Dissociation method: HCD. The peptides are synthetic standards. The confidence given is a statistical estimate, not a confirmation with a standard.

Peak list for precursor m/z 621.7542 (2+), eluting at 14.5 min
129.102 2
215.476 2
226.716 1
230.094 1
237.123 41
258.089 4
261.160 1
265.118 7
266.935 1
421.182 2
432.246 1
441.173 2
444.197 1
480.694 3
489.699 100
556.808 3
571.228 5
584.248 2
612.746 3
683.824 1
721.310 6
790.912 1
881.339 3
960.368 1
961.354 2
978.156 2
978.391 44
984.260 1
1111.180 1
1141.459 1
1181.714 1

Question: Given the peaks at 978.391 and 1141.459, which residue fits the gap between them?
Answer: Gap of 163.068 observed, consistent with residue mass 163.063 for tyrosine (Y).

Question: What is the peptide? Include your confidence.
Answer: TYPC(cam)HYC(cam)NK
Estimated confidence: very high, 99%
Also possible: none in contention

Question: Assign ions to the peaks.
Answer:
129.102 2 y1-H2O
215.476 2 unassigned
226.716 1 unassigned
230.094 1 int. PC(cam)-CO
237.123 41 a2
258.089 4 int. PC(cam)
261.160 1 y2
265.118 7 b2
266.935 1 unassigned
421.182 2 y3
432.246 1 unassigned
441.173 2 y6++
444.197 1 unassigned
480.694 3 unassigned
489.699 100 y7++
556.808 3 unassigned
571.228 5 y8++
584.248 2 y4
612.746 3 precursor-H2O++
683.824 1 unassigned
721.310 6 y5
790.912 1 unassigned
881.339 3 y6
960.368 1 unassigned
961.354 2 y7-NH3
978.156 2 unassigned
978.391 44 y7
984.260 1 unassigned
1111.180 1 unassigned
1141.459 1 y8
1181.714 1 unassigned

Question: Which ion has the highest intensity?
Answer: Ion: y7++. m/z: 489.699. Corresponds to the last 7 residues (PCHYCNK), charge 2+.

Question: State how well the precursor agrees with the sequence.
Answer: The expected m/z is 621.7552, making the error -1.5 ppm.